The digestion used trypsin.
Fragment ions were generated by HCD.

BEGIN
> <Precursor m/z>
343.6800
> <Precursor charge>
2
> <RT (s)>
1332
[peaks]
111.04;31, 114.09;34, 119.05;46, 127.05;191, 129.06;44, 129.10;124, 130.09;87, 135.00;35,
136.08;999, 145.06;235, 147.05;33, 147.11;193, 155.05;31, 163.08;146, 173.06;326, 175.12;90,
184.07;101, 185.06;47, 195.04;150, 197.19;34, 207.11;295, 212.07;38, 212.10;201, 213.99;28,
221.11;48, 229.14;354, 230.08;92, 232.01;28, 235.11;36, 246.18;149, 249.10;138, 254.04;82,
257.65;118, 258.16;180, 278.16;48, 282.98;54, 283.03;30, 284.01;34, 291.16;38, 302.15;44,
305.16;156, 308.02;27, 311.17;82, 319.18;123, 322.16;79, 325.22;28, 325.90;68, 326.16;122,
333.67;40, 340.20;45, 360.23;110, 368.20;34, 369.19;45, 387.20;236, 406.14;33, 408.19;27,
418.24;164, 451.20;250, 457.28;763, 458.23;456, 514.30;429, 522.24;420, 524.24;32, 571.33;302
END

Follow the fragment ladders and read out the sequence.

A neutral mass of 685.345 Da follows from the precursor at m/z 343.6800 with charge 2+.

From a start of water plus a proton (19.018), the y ions read from the C-terminal end:
y1 147.11: +128.09 = K
y2 246.18: +99.07 = V
y3 360.23: +114.05 = N
y4 457.28: +97.05 = P
y5 514.30: +57.02 = G
y6 571.33: +57.03 = G
Delta (MH+ - last y): 115.02 = D

b series read N-terminus first; origin at a proton (1.007):
b2 173.06: +172.05 = possibly D + G (order not shown)
b3 230.08: +57.02 = G

The peptide matched here is DGGPNVK; its mass is calculated as 685.340 Da.

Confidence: secure
Ion assignments: 457.28 y4 | 514.30 y5 | 522.24 b6-H2O | 229.14 y4++ | 173.06 b2 | 571.33 y6 | 145.06 a2 | 212.10 int. PN | 147.11 y1 | 246.18 y2 | 129.10 y1-H2O | 257.65 y5++ | 360.23 y3 | 230.08 b3 | 130.09 y1-NH3 | 311.17 int. PNV | 212.07 b3-H2O | 368.20 int. GPNV | 155.05 b2-H2O